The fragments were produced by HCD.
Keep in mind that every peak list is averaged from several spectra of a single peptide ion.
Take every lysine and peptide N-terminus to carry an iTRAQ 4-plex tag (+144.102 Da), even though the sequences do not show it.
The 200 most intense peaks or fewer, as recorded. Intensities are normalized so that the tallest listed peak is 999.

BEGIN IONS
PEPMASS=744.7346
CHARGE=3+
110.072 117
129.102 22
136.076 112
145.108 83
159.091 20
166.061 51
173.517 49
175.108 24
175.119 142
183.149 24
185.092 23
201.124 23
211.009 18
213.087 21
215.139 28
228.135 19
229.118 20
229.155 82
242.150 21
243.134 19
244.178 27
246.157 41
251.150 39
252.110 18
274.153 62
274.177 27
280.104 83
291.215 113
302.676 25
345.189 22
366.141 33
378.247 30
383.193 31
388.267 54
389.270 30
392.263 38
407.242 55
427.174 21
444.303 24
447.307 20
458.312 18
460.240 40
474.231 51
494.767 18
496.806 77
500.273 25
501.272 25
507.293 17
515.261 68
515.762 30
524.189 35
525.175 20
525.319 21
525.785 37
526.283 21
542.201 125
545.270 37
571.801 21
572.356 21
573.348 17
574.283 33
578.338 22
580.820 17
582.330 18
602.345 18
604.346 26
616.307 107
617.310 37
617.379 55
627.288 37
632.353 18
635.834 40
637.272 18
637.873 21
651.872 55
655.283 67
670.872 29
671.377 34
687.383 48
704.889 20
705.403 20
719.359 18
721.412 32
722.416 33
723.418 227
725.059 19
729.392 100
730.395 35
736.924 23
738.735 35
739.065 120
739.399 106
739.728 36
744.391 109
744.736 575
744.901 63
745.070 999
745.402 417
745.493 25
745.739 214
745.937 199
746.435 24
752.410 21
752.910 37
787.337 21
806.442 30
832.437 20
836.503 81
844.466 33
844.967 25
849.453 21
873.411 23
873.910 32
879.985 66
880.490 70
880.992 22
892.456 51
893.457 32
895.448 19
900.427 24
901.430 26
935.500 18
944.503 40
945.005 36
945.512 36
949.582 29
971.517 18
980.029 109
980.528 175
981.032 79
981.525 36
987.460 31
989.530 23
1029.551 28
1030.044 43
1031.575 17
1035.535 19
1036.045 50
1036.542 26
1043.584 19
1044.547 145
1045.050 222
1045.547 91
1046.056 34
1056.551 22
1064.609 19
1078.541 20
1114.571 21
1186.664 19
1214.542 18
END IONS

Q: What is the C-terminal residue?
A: R, that is, arginine.

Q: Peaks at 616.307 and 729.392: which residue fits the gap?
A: The spacing of 113.085 matches leucine or isoleucine (L/I), whose residue mass is 113.084.

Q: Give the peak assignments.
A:
175.119: y(1) +R
444.303: y(3) +LR
573.348: y(4) +E
849.453: y(6) +FE
602.345: y(9)++ +LQL
670.872: y(10)++ +H
752.410: y(11)++ +Y
844.466: y(13)++ +AI
879.985: y(14)++ +A
944.503: y(15)++ +E
980.029: y(16)++ +A
274.153: b(1) +E
345.189: b(2) +A
474.231: b(3) +E
545.270: b(4) +A
616.307: b(5) +A
729.392: b(6) +I
892.456: b(7) +Y
515.261: b(8)++ +H
571.801: b(9)++ +L
635.834: b(10)++ +Q
832.437: y(6)-NH3
1186.664: y(9)-NH3
935.500: y(15)-H2O++
971.517: y(16)-NH3++
246.157: a(1)
738.735: precursor-H2O+++
739.065: precursor-NH3+++
744.736: precursor+++
110.072: H immonium
136.076: Y immonium
145.108: cleaved tag
515.762: b(8)++ isotope
617.310: b(5) isotope
671.377: y(10)++ isotope
730.395: b(6) isotope
739.399: precursor-NH3+++ isotope
739.728: precursor-NH3+++ 2nd isotope
745.070: precursor+++ isotope
745.402: precursor+++ 2nd isotope
745.739: precursor+++ 3rd isotope
752.910: y(11)++ isotope
844.967: y(13)++ isotope
880.490: y(14)++ isotope
880.992: y(14)++ 2nd isotope
893.457: b(7) isotope
945.005: y(15)++ isotope
945.512: y(15)++ 2nd isotope
980.528: y(16)++ isotope
981.032: y(16)++ 2nd isotope
981.525: y(16)++ 3rd isotope

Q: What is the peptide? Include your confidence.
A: EAEAAIYHLQLFEELRR, almost certain, 99%

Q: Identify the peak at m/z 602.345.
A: At m/z 602.345: y(9)++, corresponding to the last 9 residues (LQLFEELRR), charge 2+.

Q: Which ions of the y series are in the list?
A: y1, y3, y4, y6, y9, y10, y11, y13, y14, y15 and y16.

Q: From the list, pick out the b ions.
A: b1, b2, b3, b4, b5, b6, b7, b8, b9 and b10.